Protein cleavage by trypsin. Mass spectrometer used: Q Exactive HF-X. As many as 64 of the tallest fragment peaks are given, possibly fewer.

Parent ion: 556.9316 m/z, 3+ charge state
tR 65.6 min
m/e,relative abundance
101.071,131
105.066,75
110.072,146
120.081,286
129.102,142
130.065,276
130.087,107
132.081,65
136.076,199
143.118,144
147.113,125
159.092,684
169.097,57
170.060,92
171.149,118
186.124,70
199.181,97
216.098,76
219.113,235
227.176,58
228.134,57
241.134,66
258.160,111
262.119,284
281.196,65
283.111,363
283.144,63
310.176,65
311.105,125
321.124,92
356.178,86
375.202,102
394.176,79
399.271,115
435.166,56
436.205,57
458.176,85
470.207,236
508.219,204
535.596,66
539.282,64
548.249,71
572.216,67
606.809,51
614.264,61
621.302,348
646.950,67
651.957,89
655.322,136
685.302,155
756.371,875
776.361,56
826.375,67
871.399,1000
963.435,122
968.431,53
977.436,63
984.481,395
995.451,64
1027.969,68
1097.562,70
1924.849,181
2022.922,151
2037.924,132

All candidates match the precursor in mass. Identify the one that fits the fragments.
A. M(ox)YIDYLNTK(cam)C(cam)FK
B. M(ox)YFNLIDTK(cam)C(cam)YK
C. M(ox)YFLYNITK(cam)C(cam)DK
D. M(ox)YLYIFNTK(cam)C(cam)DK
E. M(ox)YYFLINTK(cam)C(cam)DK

Candidate B: M(ox)YFNLIDTK(cam)C(cam)YK.

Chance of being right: 0.90
Peak identities:
120.08: imm F
129.10: y1-H2O
130.09: y1-NH3
136.08: imm Y
147.11: y1
199.18: int. LI-CO
227.18: int. LI
228.13: int. NL
262.12: int. FN
283.11: a2
310.18: y2
311.11: b2
375.20: int. FNL
394.18: b3-CH4SO
436.21: y6(2+)
458.18: b3
470.21: y3
508.22: b4-CH4SO
535.60: prec-CH4SO(3+)
572.22: b4
621.30: b5-CH4SO
655.32: y4
685.30: b5
756.37: y5
871.40: y6
984.48: y7
1097.56: y8